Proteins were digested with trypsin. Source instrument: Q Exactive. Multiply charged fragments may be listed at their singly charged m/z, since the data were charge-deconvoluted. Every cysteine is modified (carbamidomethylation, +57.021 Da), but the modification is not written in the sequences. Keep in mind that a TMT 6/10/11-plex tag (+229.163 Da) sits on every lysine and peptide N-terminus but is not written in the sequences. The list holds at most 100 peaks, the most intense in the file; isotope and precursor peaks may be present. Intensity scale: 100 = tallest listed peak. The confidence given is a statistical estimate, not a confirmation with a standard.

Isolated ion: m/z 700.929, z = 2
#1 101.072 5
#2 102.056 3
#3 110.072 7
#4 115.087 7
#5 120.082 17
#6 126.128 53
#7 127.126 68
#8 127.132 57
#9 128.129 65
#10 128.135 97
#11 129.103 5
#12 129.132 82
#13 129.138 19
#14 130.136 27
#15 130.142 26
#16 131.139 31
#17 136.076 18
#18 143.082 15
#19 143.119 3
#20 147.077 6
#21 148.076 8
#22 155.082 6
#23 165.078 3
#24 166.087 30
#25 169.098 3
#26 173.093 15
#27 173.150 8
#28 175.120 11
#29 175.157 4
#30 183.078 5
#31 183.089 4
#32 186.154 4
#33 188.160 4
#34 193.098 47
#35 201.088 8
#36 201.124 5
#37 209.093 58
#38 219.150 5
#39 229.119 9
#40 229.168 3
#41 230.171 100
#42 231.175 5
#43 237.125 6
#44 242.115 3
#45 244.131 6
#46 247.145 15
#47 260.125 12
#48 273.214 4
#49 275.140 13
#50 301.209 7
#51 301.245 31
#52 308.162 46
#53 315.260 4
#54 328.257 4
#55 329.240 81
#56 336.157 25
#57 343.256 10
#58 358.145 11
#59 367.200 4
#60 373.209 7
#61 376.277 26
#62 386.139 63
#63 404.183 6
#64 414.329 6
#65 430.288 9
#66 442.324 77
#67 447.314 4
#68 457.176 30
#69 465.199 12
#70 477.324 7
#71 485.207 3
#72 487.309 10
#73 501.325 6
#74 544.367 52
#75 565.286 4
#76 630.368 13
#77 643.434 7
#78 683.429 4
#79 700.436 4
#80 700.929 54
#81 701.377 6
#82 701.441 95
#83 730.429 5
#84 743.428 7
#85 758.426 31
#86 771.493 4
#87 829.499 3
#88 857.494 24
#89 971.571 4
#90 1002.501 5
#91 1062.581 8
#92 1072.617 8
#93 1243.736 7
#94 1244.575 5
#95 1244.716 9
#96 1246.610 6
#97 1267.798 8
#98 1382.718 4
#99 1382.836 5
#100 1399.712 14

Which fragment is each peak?
y1 376.28
y2 447.31
y3 544.37
y4 643.43
y5 771.49
y7 971.57
y8 1072.62
b1 329.24
b2 430.29
b3 501.33
b4 630.37
b5 758.43
b6 857.49
a1 301.25
a5 730.43
a6 829.50
prec 2+ 700.93
Imm-Q 101.07
intact tag 230.17
reporter 126.13
reporter 127.13
reporter 127.13
reporter 128.13
reporter 128.14
reporter 129.13
reporter 129.14
reporter 130.14
reporter 130.14
reporter 131.14
intact tag isotope 231.18

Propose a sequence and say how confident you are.
VTAQ[Deamidated]QVPAK (firm, 99%)

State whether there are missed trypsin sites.
Zero missed sites.

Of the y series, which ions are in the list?
y1, y2, y3, y4, y5, y7 and y8.

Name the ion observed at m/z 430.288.
The peak at m/z 430.288 comes from b2, that is, the first 2 residues (VT), charge 1+.

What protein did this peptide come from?
DNA-binding protein (H16_B1248, Q0K1T6), residues 106 to 114.